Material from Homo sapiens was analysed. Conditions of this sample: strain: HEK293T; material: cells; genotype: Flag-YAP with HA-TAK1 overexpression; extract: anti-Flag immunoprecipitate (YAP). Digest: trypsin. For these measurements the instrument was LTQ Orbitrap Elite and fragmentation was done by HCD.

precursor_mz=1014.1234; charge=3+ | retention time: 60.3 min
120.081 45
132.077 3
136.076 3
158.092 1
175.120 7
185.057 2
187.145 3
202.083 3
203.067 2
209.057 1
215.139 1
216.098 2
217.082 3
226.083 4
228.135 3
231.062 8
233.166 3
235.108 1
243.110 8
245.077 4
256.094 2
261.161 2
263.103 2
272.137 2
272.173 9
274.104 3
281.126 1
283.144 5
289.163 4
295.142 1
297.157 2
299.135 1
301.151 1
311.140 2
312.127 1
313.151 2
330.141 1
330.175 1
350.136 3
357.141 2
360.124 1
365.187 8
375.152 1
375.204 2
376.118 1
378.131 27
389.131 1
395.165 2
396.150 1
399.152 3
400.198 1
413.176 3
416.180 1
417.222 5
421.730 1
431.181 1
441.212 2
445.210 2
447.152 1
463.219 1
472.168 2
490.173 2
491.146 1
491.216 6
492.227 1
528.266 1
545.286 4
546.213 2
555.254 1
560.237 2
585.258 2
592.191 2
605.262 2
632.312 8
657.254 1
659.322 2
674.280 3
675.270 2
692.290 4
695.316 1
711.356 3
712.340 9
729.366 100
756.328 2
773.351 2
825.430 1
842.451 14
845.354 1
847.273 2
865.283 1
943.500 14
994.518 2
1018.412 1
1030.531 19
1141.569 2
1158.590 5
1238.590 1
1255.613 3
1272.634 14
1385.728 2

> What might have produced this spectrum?
DDFLNSVDEMDTGDTINQSTLPSQQNR 99%

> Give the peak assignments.
120.081 imm. F
158.092 y1-NH3
175.120 y1
187.145 internal TI-CO
202.083 internal NS
203.067 a2
215.139 internal TI
216.098 internal QS
217.082 internal DT
228.135 internal LN
231.062 b2
233.166 internal FL-CO
235.108 internal DF-CO
243.110 internal NQ
245.077 internal DE
256.094 internal DTG-H2O
261.161 internal FL
263.103 internal DF
272.137 y2-NH3
274.104 internal DTG
283.144 internal NSV-H2O
289.163 y2
295.142 internal PSQ-H2O
301.151 internal NSV
313.151 internal PSQ
330.141 internal NQS
350.136 a3
360.124 b3-H2O
365.187 y6^2
375.152 internal TGDT
375.204 internal FLN
376.118 internal DEM
378.131 b3
389.131 internal DTGD
400.198 y3-NH3
416.180 internal NSVD
417.222 y3
421.730 y7^2
431.181 internal SVDE
441.212 internal PSQQ
463.219 a4
491.146 internal DEMD
491.216 b4
545.286 y4
555.254 internal PSQQN
605.262 b5
632.312 y5
674.280 b6-H2O
675.270 b6-NH3
692.290 b6
711.356 y6-H2O
712.340 y6-NH3
729.366 y6
773.351 b7-H2O
825.430 y7-NH3
842.451 y7
943.500 y8
1018.412 b9-NH3
1030.531 y9
1141.569 y10-NH3
1158.590 y10
1255.613 y11-NH3
1272.634 y11
1385.728 y12

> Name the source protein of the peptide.
Transcriptional coactivator YAP1 (YAP1, P46937), residues 414 to 440.

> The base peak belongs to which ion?
At m/z 729.366 the ion is y6, which denotes the last 6 residues (PSQQNR), charge 1+.

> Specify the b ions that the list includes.
b2, b3, b4, b5 and b6.

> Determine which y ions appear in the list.
y1, y2, y3, y4, y5, y6, y7, y8, y9, y10, y11 and y12.